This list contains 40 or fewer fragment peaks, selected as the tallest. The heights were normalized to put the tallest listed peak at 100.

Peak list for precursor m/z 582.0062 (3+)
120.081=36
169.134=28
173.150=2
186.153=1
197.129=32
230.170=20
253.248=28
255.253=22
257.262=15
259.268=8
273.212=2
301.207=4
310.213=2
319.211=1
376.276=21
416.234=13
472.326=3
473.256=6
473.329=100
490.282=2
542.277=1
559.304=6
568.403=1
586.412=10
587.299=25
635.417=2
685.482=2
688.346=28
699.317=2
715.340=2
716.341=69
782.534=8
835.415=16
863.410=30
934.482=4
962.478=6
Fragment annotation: 376.28 is y(1) +K(tmt), 473.33 is y(2) +P, 586.41 is y(3) +I, 685.48 is y(4) +V, 782.53 is y(5) +P, 301.21 is b(1) +(tmt)-A, 416.23 is b(2) +D, 473.26 is b(3) +G, 587.30 is b(4) +N, 716.34 is b(5) +E, 863.41 is b(6) +F, 962.48 is b(7) +V, 568.40 is y(3)-H2O, 699.32 is b(5)-NH3, 273.21 is a(1), 559.30 is a(4), 688.35 is a(5), 835.42 is a(6), 934.48 is a(7), 169.13 is internal-VP-CO, 197.13 is internal-VP, 310.21 is internal-PVI, 120.08 is imm(F), 230.17 is intact tag
Ranked matches:
1) (tmt)-ADGNEFVPVIPK(tmt)	0.99
Mods: a TMT 6/10/11-plex tag on the N-terminus and a TMT 6/10/11-plex tag on K12 | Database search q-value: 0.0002 | Species: Pisum sativum | Measured neutral mass: 1742.997 Da | Stretches of unproven order: none

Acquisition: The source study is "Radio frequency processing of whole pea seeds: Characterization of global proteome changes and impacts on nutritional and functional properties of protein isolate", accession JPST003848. The sample comes from Lathyrus oleraceus subsp. oleraceus. Experimental condition: material: seed protein isolate. The peptides come from proteins digested with trypsin. Analysis was carried out on Q Exactive.